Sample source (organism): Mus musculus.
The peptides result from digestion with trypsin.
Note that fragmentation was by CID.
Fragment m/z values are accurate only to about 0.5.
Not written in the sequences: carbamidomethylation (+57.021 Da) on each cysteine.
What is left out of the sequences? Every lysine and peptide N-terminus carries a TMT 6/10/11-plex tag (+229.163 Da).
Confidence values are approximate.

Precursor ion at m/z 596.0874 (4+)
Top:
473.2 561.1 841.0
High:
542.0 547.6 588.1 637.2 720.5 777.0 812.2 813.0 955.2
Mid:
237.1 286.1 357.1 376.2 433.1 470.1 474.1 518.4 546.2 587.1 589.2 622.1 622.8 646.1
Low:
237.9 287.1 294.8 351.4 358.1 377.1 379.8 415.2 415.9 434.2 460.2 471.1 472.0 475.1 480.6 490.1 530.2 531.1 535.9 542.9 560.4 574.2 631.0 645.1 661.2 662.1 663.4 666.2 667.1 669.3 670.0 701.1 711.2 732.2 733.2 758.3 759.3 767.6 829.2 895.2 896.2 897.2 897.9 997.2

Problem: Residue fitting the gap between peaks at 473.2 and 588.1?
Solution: The gap is 114.9, which matches aspartate (D), residue mass 115.0.

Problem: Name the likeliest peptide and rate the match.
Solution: RFGPYYTEPVIAGLDPK
P(correct): 0.99

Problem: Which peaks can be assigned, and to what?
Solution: 841.0: b13++; 473.2: y2; 777.0: b11++; 955.2: b15++; 720.5: b10++; 588.1: y3; 812.2: b12++ or y6-NH3; 237.1: y2++; 474.1: y2 isotope; 589.2: y3 isotope; 376.2: y1; 758.3: y5; 379.8: y5++; 669.3: b4-H2O; 415.2: y6++; 759.3: y5 isotope; 377.1: y1 isotope

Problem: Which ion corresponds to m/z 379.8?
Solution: The peak at m/z 379.8 belongs to y5++, i.e. the last 5 residues (GLDPK), charge 2+.